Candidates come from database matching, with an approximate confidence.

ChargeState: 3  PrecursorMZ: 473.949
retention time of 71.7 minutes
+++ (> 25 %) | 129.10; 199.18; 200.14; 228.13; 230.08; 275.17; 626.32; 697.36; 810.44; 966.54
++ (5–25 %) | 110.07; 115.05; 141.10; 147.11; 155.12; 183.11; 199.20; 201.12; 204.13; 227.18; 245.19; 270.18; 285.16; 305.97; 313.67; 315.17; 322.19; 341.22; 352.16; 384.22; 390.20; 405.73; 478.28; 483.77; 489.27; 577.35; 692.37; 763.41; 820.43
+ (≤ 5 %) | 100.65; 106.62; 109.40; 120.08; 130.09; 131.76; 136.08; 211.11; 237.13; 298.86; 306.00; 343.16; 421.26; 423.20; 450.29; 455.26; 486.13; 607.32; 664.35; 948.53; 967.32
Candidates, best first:
1) IINIGVLAHVDAGK (secure, 99%)
Formula: C64H110N18O18
Calculated monoisotopic mass: 1418.8245 Da
Protein match: Tetracycline resistance protein Tn5397 (tetM, Q188V1)
Location: 3-16
Measured neutral mass: 1418.825 Da
Stretches of unproven order: none
Interpreted peaks: {"immonium H": 110.07, "y1-H2O": 129.10, "y1-NH3": 130.09, "y1": 147.11, "a2": 199.18, "internal-IN-CO": 200.14, "y2": 204.13, "b2": 227.18, "internal-IN": 228.13, "internal-HV": 237.13, "internal-IGV": 270.18, "y3": 275.17, "internal-NIG": 285.16, "y6++": 313.67, "internal-LAH": 322.19, "b3": 341.22, "internal-VDAG": 343.16, "internal-HVD": 352.16, "internal-NIGV": 384.22, "y4": 390.20, "y8++": 405.73, "internal-VLAH": 421.26, "internal-AHVD": 423.20, "y9++": 455.26, "y10++": 483.77, "y5": 489.27, "y6": 626.32, "y7": 697.36, "y8": 810.44, "y10-H2O": 948.53, "y10": 966.54}

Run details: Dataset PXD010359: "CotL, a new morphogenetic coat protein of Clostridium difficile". Organism(s): Clostridioides difficile 630. The study characterises CotL, a spore coat protein of Clostridioides difficile needed for assembly of the spore coat and exosporium. Shotgun proteomics of purified spores was used to identify spore proteins. Only one run, from strain 630 spores, is deposited here. Conditions of this sample: strain: 630; material: spores; extract: total spore proteins, urea 8 M. Proteins were subjected to digestion with trypsin. Acquisition: HCD on Q Exactive HF.